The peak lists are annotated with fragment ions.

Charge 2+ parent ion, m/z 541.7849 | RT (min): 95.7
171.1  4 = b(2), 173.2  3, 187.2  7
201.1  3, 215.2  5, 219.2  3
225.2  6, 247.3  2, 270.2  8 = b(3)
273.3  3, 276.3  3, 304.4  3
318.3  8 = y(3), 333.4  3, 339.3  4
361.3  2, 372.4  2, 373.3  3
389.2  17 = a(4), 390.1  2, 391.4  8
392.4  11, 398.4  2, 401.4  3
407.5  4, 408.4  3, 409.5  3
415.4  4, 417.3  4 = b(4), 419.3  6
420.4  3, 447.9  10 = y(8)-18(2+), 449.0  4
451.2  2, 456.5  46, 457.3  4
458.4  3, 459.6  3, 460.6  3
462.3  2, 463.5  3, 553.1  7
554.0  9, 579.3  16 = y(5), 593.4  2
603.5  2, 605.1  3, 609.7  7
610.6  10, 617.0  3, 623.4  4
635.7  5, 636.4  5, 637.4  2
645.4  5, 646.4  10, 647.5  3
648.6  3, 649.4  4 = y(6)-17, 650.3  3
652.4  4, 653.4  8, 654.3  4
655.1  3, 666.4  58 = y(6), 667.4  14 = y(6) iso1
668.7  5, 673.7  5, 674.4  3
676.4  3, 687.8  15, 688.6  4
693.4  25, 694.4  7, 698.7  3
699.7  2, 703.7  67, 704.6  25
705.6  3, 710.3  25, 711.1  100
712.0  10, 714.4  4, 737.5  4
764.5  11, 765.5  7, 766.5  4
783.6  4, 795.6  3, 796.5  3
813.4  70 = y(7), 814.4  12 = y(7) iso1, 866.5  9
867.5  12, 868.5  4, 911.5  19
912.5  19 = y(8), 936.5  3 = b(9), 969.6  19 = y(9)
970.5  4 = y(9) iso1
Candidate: IGVFSFNGNK
Posterior probability: 99%
Modifications: none | Explained intensity: 29% | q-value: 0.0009 | Source protein: GDP-perosamine synthase (AZI87_13090, A0A161PIZ5) | Location: 205-214 | Measured neutral mass: 1081.555 Da | Residues whose order the peaks leave open: F6-N7, G8-N9

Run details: Sample conditions: organism: Bdellovibrio bacteriovorus; material: cells; extract: sucrose gradient top fraction (soluble cytosolic proteins); method: LTQ Orbitrap Velos, CID, 120 min stepped gradient. Digestion enzyme: trypsin. The technique used to fragment the peptides was CID. Expect fragment mass errors of up to 0.5 m/z.